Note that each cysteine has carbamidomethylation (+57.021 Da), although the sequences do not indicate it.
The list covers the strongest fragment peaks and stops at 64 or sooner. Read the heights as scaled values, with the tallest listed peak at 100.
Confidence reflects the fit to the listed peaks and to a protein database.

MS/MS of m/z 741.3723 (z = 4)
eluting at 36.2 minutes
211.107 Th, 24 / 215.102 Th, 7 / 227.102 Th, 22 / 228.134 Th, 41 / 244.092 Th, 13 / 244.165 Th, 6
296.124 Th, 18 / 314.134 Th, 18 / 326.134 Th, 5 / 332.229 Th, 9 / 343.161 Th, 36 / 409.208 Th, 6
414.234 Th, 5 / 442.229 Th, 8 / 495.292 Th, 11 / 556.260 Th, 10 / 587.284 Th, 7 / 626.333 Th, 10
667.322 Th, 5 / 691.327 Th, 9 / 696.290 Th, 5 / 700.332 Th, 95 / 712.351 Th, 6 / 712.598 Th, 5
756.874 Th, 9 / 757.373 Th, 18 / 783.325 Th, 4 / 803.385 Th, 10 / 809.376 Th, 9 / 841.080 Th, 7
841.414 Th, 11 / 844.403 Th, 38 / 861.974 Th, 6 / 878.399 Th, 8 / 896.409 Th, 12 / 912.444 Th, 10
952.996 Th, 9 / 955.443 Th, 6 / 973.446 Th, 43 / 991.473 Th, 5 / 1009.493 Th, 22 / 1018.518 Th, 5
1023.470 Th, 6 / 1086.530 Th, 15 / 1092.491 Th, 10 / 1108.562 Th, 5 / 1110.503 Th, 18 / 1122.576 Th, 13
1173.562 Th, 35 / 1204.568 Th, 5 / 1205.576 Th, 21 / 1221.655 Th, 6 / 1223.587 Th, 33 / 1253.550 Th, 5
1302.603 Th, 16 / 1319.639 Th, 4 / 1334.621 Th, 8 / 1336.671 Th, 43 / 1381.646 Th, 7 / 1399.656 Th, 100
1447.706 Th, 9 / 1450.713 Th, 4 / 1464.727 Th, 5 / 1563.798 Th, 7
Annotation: y3 (332.229), y4 (495.292), y5 (626.333), y6 (757.373), y7 (844.403), y8 (973.446), y9 (1086.530), y10 (1173.562), y10 2+ (587.284), y11 (1302.603), y12 (1399.656), y12 2+ (700.332), y13 2+ (756.874), y21 2+ (1204.568), y21 3+ (803.385), y22 3+ (841.080), y24 3+ (912.444), b2 (228.134), b3 (343.161), b4 (442.229), b13 (1450.713), b14 (1563.798), y8-H2O (955.443), y12-H2O (1381.646), y12-H2O 2+ (691.327), b2-NH3 (211.107), b3-NH3 (326.134), a4 (414.234), internal DV (215.102), internal PE (227.102), internal QD (244.092), internal PES-H2O (296.124), internal PES (314.134), internal PESLE (556.260), y22 3+ iso1 (841.414)
First choice: VQDVISINHDESLLPESLESMMYGKK (near certain)
Mods: none
Error: +4.6 ppm
Matched intensity: 70%
Protein match: Chromodomain-helicase-DNA-binding protein 6 (CHD6, Q8TD26)
Position in protein: 1686-1711
Precursor neutral mass: 2961.460 Da

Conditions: The sample comes from Homo sapiens. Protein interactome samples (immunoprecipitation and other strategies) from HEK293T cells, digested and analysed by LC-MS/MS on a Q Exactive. Recorded for this sample: strain: HEK293T; material: cells. Digestion enzyme: trypsin. Fragmentation method: HCD.